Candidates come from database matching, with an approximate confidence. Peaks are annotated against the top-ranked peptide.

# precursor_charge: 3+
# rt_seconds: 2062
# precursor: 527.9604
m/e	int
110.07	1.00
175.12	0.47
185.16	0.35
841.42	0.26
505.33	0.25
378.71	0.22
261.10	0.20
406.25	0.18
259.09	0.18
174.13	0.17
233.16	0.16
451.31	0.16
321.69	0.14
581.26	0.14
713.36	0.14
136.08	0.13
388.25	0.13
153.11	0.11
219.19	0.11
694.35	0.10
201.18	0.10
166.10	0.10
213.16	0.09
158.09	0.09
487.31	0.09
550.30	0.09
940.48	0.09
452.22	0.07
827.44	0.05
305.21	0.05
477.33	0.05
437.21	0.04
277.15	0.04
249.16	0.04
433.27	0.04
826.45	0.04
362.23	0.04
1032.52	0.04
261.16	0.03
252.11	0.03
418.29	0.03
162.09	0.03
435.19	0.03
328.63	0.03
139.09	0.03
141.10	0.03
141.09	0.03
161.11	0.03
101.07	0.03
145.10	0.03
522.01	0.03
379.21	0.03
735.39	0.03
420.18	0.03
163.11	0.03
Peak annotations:
y1 175.12
y3 437.21
y4 550.30
y5 713.36
y6 826.45
y7 940.48
b1 406.25
b2 505.33
b3^2 321.69
b4^2 378.71
y1-NH3 158.09
y3-NH3 420.18
b2-H2O 487.31
a2 477.33
int. LF-CO 233.16
int. LY-CO 249.16
int. HN 252.11
int. LF 261.16
int. LY 277.15
imm(H) 110.07
imm(Y) 136.08
tag ion 305.21
Ranking:
1) (+304.21)-TVHNLYLFDR (almost certain)
Molecular formula: C66[13C]7H112N19[15N]O19
Calculated mass: 1580.8618 Da
Bonds covered: 8 of 9
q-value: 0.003
Neutral mass: 1580.859 Da

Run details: Protease: trypsin. Spectrometer: Q Exactive.